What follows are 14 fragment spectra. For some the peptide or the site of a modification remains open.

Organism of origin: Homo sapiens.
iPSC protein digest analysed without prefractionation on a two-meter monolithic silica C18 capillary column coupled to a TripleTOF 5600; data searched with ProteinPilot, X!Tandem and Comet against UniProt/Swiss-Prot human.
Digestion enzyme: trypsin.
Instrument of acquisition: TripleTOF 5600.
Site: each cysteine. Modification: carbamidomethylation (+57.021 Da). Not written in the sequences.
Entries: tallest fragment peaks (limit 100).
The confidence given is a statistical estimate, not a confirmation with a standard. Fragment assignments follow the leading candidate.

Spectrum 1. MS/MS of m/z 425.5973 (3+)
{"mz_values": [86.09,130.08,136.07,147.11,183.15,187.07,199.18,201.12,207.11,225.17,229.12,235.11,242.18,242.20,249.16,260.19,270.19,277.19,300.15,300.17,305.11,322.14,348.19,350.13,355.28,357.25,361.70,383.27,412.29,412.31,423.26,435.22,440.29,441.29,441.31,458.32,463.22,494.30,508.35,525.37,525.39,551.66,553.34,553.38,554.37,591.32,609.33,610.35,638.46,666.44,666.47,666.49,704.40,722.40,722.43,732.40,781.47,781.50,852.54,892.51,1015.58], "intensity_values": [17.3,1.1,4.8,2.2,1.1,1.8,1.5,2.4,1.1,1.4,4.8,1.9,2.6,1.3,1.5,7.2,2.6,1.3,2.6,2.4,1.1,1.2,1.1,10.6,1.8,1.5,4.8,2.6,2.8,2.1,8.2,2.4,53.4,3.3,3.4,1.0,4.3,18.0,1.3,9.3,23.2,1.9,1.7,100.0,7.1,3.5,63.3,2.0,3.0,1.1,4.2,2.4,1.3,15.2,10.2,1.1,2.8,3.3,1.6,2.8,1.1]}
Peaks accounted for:
ion	m/z
y2	260.19
y3	423.26
y4	494.30
y5	609.33
y6	722.40
y6++	361.70
y8	892.51
b2	270.19
b3	383.27
b4	440.29
b5	553.38
b5++	277.19
b6	666.47
b7	781.50
b8	852.54
b9	1015.58
y1-NH3	130.08
y2-H2O	242.18
y5-H2O	591.32
y6-H2O	704.40
a2	242.20
a3	355.28
a6	638.46
int. DA	187.07
int. LD-CO	201.12
int. LD	229.12
int. LDA	300.15
int. AYL	348.19
int. DAY	350.13
int. LDAY	463.22
imm L/I	86.09
imm Y	136.07
Matches:
1) RILGLLDAYLK, probability 99%
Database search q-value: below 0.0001

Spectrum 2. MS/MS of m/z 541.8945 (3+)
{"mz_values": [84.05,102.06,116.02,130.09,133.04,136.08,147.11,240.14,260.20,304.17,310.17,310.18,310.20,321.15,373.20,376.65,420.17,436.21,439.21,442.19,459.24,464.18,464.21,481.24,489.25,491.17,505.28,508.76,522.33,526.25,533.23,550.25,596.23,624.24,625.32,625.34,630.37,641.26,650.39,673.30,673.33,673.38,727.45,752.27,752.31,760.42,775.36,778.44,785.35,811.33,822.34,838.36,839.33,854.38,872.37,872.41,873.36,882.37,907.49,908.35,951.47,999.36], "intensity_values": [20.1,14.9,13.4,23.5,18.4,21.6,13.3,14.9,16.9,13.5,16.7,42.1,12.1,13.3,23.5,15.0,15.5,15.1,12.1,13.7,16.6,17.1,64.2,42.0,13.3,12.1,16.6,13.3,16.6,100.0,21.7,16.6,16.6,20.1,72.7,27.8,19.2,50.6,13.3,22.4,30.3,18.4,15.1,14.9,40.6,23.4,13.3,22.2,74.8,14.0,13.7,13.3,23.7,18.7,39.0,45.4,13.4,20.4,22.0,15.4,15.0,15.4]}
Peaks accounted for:
ion	m/z
y1	147.11
y2	310.18
y3	439.21
y4	526.25
y5	625.32
y6	785.35
y7	872.37
b2	304.17
b3	464.21
b4	624.24
b5	752.31
b5++	376.65
b6	839.33
b6++	420.17
b7	999.36
y1-NH3	130.09
y7-H2O	854.38
a3	436.21
imm E-H2O	84.05
imm E	102.06
imm Y	136.08
Matches:
1) RFCCQSCVSEYK, probability 99%
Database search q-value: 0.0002

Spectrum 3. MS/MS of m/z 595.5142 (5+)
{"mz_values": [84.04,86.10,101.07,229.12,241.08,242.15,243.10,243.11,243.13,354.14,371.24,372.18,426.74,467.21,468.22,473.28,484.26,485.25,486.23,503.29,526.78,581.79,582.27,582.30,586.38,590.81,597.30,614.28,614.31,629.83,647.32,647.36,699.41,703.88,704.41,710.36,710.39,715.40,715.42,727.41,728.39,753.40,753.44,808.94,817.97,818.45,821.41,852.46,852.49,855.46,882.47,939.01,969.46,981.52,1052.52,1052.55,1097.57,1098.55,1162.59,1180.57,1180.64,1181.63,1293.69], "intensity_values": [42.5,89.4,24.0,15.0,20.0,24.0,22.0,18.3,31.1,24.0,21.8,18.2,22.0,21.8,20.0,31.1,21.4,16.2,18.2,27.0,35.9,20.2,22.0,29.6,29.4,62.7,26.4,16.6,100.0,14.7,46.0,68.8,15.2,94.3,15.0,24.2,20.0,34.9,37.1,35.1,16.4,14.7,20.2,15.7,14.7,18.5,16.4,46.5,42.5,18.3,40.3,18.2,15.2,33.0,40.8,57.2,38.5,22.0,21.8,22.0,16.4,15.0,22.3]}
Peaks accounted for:
ion	m/z
y4	473.28
y6	715.40
y7	852.46
y7++	426.74
y8	981.52
y9	1052.55
y9++	526.78
y10++	590.81
y11	1293.69
y11++	647.36
y12++	703.88
y15++	882.47
y16++	939.01
y21++	1180.64
b5	614.31
b6	727.41
b7	855.46
b9++	485.25
b10	1097.57
y10-H2O	1162.59
y10-NH3++	582.30
y14-H2O++	808.94
b6-NH3	710.36
b11-NH3++	597.30
a6	699.41
int. EV	229.12
int. QGG	243.11
int. LE	243.13
int. LEE	372.18
imm E-H2O	84.04
imm L/I	86.10
imm Q	101.07
Matches:
1) KLEDQLQGGQLEEVILQAEHELNLAR, probability 99%
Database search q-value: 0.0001

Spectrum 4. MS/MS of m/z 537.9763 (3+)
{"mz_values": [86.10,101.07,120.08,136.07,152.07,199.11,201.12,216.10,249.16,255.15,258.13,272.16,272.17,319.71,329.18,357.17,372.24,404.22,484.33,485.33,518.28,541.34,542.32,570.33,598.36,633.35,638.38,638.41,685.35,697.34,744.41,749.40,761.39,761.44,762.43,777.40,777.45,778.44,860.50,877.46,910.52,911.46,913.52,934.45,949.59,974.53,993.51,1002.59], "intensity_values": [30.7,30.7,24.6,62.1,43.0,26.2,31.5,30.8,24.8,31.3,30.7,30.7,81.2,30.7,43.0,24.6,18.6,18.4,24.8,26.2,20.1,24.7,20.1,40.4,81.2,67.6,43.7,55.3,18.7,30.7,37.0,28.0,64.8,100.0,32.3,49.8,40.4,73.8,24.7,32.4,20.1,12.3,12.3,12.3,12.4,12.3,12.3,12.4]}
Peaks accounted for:
ion	m/z
y2	272.17
y4	484.33
y5	541.34
y6++	319.71
y9	949.59
b9	974.53
y2-NH3	255.15
imm L/I	86.10
imm F	120.08
Matches:
1) SAPFFIPTIPGLVPR, probability 90%
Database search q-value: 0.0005

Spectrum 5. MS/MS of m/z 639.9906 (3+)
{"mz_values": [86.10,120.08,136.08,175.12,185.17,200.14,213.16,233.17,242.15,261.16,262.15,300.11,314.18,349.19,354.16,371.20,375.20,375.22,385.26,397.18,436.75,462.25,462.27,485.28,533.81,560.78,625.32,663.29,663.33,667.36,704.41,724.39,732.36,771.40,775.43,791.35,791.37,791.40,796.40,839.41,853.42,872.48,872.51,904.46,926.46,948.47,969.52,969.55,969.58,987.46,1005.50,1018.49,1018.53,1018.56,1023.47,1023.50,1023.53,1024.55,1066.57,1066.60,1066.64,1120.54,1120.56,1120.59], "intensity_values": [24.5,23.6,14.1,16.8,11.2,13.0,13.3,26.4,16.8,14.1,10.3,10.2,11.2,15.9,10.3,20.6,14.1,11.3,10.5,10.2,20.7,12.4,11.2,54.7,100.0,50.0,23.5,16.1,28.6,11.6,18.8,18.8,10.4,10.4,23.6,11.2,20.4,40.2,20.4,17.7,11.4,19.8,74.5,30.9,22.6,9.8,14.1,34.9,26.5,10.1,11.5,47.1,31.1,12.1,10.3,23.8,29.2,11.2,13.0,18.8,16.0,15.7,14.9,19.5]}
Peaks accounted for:
ion	m/z
y1	175.12
y2	262.15
y4	462.27
y5	625.32
y6	724.39
y7	839.41
y8	926.46
y9	1023.50
y10	1120.56
y10++	560.78
b2	242.15
b3	371.20
y9-H2O	1005.50
b3-NH3	354.16
imm L/I	86.10
imm Y	136.08
Matches:
1) LQELEANPPSDVYLSSR, probability 99%
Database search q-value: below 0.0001

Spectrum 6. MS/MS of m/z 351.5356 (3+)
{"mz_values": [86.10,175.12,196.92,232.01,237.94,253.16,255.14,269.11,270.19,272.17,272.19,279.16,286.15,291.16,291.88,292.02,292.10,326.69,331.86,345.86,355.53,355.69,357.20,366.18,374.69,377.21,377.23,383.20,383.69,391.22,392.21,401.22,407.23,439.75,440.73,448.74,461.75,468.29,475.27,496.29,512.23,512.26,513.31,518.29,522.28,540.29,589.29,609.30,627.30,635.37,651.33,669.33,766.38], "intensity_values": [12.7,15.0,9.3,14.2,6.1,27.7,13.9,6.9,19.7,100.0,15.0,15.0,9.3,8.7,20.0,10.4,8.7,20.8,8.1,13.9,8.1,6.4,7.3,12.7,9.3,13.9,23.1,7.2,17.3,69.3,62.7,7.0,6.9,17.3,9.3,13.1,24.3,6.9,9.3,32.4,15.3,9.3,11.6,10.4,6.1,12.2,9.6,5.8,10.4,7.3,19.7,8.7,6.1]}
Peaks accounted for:
ion	m/z
y1	175.12
y2	272.17
y3	401.22
y4++	279.16
y6++	392.21
b2	270.19
b4	496.29
b5++	326.69
b6++	391.22
b7++	439.75
y2-NH3	255.14
y3-H2O	383.20
y4-NH3	540.29
y5-NH3	669.33
y6-NH3	766.38
y6-NH3++	383.69
y7-NH3++	461.75
b2-NH3	253.16
b5-NH3	635.37
precursor-NH3+++	345.86
int. PEREP	609.30
imm L/I	86.10
Matches:
1) LRPEREPR, probability 98%
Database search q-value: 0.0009

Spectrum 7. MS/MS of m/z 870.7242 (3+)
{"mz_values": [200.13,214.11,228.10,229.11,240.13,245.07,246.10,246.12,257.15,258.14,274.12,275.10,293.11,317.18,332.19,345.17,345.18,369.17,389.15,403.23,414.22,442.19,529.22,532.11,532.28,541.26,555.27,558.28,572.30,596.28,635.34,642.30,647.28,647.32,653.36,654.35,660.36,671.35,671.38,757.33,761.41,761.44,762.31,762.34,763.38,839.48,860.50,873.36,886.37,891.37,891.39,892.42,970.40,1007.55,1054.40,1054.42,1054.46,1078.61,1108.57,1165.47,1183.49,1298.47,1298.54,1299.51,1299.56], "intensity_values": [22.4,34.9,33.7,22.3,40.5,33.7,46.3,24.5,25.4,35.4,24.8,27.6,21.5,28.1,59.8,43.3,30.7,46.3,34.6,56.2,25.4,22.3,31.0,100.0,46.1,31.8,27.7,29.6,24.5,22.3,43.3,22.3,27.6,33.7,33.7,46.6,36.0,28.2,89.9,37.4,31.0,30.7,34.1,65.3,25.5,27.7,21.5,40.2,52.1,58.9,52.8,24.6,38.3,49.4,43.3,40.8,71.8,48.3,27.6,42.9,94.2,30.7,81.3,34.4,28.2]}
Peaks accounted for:
ion	m/z
y3	332.19
y4	403.23
y5	532.28
y6	647.32
y7	762.34
y8	891.37
y9	1054.42
y10	1183.49
y11	1298.54
y15++	886.37
y17++	970.40
b3	246.10
b4	345.18
b6	558.28
b7	671.38
b9	839.48
y2-NH3	258.14
y8-H2O	873.36
y10-H2O	1165.47
b3-H2O	228.10
b6-NH3	541.26
b7-H2O	653.36
b7-NH3	654.35
int. CLD	389.15
Matches:
1) STGVVNIPAAECLDEYEDDEAGQK, probability 99%
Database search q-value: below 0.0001

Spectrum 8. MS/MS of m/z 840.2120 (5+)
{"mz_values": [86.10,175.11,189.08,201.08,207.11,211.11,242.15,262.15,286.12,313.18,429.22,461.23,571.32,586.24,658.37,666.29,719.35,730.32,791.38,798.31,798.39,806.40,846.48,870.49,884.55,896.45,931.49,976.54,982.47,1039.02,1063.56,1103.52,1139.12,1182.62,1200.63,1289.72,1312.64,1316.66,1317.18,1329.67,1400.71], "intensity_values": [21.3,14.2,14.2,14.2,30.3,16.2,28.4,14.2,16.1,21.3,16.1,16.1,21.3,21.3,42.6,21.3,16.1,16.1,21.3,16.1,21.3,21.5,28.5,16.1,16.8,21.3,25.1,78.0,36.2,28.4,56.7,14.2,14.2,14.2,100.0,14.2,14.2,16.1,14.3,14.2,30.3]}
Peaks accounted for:
ion	m/z
y9	1063.56
y10	1200.63
y11	1329.67
y12	1400.71
y15++	896.45
y17++	982.47
y18++	1039.02
y23++	1316.66
y11-NH3	1312.64
y14-NH3++	806.40
imm L/I	86.10
Matches:
1) LDCPFDTAVQLAAYNLQAELGDYDLAEHSPELVSEFR, probability 60%

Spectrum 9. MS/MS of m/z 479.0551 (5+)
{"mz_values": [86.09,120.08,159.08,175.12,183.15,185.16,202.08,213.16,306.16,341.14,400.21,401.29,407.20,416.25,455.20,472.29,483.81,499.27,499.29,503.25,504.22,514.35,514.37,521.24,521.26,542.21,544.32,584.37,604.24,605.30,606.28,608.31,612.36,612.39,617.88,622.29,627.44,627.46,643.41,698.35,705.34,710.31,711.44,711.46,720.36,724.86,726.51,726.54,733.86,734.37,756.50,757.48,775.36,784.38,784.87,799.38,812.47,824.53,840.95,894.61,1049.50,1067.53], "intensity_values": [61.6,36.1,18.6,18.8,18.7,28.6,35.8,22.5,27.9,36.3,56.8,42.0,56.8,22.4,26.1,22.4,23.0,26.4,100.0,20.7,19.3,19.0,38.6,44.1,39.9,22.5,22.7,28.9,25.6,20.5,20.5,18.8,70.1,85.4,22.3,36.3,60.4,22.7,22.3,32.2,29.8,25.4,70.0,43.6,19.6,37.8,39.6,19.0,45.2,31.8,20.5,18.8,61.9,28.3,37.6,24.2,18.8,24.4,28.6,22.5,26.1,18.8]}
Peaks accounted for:
ion	m/z
y1	175.12
y2	306.16
y3	407.20
y5	622.29
y12++	705.34
y13++	733.86
y14++	784.38
b4	400.21
b5	499.29
b7	711.44
b8	824.53
y4-H2O	503.25
y4-NH3	504.22
y10-H2O	1049.50
y14-H2O++	775.36
Matches:
1) KGDVVIVLTGWRPGSGFTNTMR, probability 90%
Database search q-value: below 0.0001

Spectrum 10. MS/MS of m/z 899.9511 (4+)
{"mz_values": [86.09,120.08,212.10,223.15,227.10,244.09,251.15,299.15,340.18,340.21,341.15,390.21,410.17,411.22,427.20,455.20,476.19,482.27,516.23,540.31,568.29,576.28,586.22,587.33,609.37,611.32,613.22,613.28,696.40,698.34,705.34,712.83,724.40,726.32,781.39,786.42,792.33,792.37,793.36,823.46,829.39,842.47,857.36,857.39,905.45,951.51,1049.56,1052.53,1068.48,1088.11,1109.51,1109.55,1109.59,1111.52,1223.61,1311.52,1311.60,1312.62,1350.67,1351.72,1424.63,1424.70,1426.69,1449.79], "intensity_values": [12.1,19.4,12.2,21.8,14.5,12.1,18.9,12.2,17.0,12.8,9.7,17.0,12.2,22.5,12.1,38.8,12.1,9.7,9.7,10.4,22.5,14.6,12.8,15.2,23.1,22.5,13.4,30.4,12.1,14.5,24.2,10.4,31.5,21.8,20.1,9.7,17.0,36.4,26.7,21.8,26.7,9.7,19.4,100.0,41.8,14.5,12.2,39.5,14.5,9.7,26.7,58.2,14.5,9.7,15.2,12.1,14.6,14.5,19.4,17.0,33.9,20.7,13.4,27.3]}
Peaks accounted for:
ion	m/z
y3	390.21
y5	576.28
y8	905.45
y10	1109.51
y12	1350.67
b2	251.15
b6	726.32
b7	857.36
b9	1068.48
b11	1311.52
b12	1424.63
b12++	712.83
a2	223.15
int. PNE	341.15
int. PELA	411.22
int. LSCD	476.19
imm F	120.08
Matches:
1) HLSCDLMPNENIPELAAELVQLGFISEADQSR, probability 90%
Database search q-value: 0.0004

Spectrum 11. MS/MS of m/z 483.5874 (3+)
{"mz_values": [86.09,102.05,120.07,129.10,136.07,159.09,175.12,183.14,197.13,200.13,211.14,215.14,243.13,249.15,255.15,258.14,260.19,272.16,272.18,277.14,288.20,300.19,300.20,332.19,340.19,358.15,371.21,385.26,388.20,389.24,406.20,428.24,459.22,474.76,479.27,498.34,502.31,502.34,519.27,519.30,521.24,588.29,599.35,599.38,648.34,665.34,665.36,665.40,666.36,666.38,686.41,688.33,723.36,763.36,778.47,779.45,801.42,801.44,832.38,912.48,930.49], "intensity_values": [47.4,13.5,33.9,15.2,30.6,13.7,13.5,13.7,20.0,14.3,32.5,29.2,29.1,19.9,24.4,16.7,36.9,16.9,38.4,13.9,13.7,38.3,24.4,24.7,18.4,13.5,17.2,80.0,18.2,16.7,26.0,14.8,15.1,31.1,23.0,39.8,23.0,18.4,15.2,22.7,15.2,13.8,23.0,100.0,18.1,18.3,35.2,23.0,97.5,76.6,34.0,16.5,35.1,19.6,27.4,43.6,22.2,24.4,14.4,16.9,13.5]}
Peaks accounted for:
ion	m/z
y3	389.24
y4	502.31
y5	599.38
y5++	300.19
y6	686.41
y7	801.44
y8	930.49
b3	406.20
b4	519.27
b6	763.36
y8-H2O	912.48
b7-H2O	832.38
a2	215.14
int. PLE	340.19
Matches:
1) ELYLEDSPLELK, probability 99%
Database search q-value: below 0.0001

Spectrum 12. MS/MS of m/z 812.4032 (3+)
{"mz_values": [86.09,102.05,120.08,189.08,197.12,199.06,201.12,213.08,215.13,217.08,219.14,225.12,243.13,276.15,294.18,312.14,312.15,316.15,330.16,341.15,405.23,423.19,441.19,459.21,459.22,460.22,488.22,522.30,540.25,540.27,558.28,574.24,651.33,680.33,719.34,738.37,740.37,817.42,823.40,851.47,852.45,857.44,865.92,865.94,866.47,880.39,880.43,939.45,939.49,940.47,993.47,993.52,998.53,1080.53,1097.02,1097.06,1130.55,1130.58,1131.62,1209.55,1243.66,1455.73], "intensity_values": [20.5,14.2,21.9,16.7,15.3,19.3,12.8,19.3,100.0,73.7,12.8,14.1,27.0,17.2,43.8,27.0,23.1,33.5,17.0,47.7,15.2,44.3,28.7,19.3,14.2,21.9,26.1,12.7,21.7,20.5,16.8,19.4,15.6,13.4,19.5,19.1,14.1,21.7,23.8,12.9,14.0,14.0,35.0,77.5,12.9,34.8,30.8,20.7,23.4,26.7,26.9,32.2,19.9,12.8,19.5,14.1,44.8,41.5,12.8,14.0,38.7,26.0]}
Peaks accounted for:
ion	m/z
y4	522.30
y5	651.33
y8	880.39
y10	1130.55
y15++	865.92
y16++	939.45
y19++	1097.02
b3	330.16
b4	459.21
b5	558.28
b2-H2O	225.12
b3-H2O	312.15
b5-H2O	540.27
a2	215.13
int. SEV	316.15
int. PDQ	341.15
int. VFPD	459.22
Matches:
1) EISEVFPDQFIHLGGDEVEFK, probability 90%
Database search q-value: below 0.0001

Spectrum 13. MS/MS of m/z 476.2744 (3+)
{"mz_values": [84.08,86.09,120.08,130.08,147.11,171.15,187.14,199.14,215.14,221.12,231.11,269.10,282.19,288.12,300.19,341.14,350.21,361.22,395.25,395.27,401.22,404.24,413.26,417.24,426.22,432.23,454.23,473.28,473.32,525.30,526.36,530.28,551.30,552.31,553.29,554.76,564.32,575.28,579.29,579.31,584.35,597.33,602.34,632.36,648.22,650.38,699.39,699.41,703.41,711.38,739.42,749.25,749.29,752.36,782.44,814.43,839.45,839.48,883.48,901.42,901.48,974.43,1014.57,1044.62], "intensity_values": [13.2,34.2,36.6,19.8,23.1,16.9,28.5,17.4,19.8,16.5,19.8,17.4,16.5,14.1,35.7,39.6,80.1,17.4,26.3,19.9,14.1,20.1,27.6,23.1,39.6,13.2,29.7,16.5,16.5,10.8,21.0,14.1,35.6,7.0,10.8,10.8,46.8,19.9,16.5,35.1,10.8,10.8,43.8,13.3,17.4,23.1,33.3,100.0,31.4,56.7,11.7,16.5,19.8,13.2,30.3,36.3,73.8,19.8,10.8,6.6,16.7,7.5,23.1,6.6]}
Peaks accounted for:
ion	m/z
y1	147.11
y5	602.34
y6	699.41
y6++	350.21
y7	814.43
y10++	564.32
b2	199.14
b3	300.19
b5	526.36
y5-H2O	584.35
b3-H2O	282.19
a2	171.15
int. PEN	341.14
int. PENI	454.23
int. PENIV	553.29
imm K-NH3	84.08
Matches:
1) VVTLLSDPENIVK, probability 99%
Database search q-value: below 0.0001

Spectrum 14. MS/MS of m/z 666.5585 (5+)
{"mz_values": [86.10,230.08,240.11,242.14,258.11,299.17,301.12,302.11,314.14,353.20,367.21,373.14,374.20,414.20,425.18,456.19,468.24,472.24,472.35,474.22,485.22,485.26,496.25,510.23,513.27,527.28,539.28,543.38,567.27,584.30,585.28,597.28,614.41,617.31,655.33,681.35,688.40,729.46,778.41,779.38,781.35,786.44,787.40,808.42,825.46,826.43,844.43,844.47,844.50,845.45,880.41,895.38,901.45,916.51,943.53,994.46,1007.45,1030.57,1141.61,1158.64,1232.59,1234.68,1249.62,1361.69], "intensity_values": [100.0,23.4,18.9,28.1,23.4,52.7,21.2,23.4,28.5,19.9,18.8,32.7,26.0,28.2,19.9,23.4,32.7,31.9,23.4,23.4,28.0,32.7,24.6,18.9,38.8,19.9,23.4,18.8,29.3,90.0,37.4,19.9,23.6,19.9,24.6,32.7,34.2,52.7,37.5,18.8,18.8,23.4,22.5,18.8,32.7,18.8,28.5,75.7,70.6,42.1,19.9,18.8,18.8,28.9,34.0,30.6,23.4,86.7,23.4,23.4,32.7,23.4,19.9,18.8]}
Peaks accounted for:
ion	m/z
y4	472.35
y5	543.38
y7	729.46
y8	844.47
y9	943.53
y10	1030.57
y11	1158.64
b5	513.27
b6	584.30
b8	825.46
y11-NH3	1141.61
b6-NH3	567.27
b8-NH3	808.42
int. DAA	258.11
int. NLA	299.17
imm L/I	86.10
Matches:
1) VADNLAIQLAAVTEDKYEILQSVDDAAIVIK, probability 90%
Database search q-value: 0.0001